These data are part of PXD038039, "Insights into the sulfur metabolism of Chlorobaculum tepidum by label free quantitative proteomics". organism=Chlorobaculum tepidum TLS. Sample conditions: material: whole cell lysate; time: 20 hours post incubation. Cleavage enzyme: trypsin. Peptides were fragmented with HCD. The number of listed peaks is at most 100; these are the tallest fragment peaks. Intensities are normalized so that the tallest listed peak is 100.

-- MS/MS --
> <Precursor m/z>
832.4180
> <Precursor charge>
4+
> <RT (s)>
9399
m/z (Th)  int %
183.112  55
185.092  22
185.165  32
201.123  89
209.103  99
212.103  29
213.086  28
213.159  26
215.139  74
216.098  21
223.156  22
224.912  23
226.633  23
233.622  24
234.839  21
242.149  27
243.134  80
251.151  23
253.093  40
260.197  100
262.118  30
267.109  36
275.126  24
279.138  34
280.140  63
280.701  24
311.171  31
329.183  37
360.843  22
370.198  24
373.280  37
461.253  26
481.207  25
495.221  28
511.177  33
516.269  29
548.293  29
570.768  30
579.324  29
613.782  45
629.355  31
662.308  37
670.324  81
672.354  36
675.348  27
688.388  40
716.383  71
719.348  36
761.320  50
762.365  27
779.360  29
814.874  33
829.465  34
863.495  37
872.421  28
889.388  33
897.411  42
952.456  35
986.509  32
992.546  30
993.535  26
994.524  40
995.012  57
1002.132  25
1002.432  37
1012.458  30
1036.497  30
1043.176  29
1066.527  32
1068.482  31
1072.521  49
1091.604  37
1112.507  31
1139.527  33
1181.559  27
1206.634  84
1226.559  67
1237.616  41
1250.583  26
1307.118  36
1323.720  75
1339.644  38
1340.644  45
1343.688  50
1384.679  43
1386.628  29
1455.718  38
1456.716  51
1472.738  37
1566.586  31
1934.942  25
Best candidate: ISAGLHHLHEEDPSFAIEHDVEFNQTILK - 99%
Modified residues: none
Molecular formula: C149H224N40O47
Monoisotopic mass: 3325.6368 Da
Share of listed intensity explained: 38%
Bond coverage: 16 of 28
From protein: Elongation factor G (fusA-2, Q8KG26)
Species: Chlorobaculum tepidum
Neutral mass: 3325.643 Da
Order not shown by the fragments: I1-S2, A3-G4, L5-H6, H9-E10, E11-D12, P13-S14, F15-I17, F23-T26, L28-K29
Fragment matches:
* 260.20 = y2
* 201.12 = b2
* 1206.63 = y10
* 670.32 = b12^2
* 716.38 = b7
* 183.11 = b2-18
* 1456.72 = y12-17 13C
* 1343.69 = y11
* 1340.64 = b12 13C
* 994.52 = y17^2
* 688.39 = a7
* 1339.64 = b12
* 1455.72 = y12-17
* 373.28 = y3
* 1472.74 = y12
* 863.50 = y7
* 1091.60 = y9
* 329.18 = b4
* 672.35 = y11^2
* 829.47 = b8
* 511.18 = int HEED
* 311.17 = b4-18
* 992.55 = y8
* 548.29 = b10^2
* 579.32 = b6
* 495.22 = int IEHD
* 242.15 = int AGL
* 762.37 = b14^2
* 481.21 = int EHDV
* 216.10 = int SAG